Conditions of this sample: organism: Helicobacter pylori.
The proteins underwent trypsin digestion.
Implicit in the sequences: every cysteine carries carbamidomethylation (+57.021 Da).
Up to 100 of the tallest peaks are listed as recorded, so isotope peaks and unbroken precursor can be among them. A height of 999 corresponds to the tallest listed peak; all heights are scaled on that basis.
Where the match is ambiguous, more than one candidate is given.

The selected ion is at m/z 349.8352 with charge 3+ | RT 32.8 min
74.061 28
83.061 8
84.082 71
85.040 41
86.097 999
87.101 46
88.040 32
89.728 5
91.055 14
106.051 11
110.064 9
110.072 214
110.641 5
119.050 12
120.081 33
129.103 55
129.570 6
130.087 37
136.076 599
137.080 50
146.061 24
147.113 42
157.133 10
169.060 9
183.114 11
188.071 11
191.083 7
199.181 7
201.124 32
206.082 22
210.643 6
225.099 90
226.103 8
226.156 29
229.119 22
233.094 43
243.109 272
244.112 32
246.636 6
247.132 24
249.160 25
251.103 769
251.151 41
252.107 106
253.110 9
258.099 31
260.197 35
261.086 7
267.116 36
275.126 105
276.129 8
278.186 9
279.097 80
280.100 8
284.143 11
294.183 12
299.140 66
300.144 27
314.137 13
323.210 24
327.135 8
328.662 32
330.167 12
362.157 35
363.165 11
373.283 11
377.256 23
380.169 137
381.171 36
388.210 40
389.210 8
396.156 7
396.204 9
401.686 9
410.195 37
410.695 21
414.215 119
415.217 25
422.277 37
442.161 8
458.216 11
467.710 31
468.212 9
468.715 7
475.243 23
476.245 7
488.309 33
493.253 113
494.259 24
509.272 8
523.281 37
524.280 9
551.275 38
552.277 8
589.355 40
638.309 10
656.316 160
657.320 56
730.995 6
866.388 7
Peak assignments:
106.051,y1 +S
243.109,y2 +H
380.169,y3 +H
493.253,y4 +L
247.132,y4++
656.316,y5 +Y
328.662,y5++
410.195,y6++ +Y
467.710,y7++ +D
229.119,b2 +ID
88.040,y1-H2O
225.099,y2-H2O
362.157,y3-H2O
475.243,y4-H2O
638.309,y5-H2O
201.124,a2
251.103,internal DY-CO
251.151,internal LH
275.126,internal HH
279.097,internal DY
299.140,internal YY-CO
327.135,internal YY
388.210,internal LHH
414.215,internal YLH
442.161,internal DYY
551.275,internal YLHH
86.097,imm(L/I)
110.072,imm(H)
136.076,imm(Y)
87.101,imm(L/I) iso1
137.080,imm(Y) iso1
226.103,y2-H2O iso1
244.112,y2 iso1
252.107,internal DY-CO iso1
253.110,internal DY-CO iso2
276.129,internal HH iso1
280.100,internal DY iso1
300.144,internal YY-CO iso1
381.171,y3 iso1
389.210,internal LHH iso1
410.695,y6++ iso1
415.217,internal YLH iso1
468.212,y7++ iso1
468.715,y7++ iso2
476.245,y4-H2O iso1
494.259,y4 iso1
552.277,internal YLHH iso1
657.320,y5 iso1
Match: IDYYLHHS (secure, 99%)
PTMs: none
Molecular formula: C49H66N12O14
Theoretical neutral mass: 1046.4821 Da
Protein match: Fumarate hydratase class II (fumC, O25883)
Position in protein: 397-404
Neutral mass: 1046.484 Da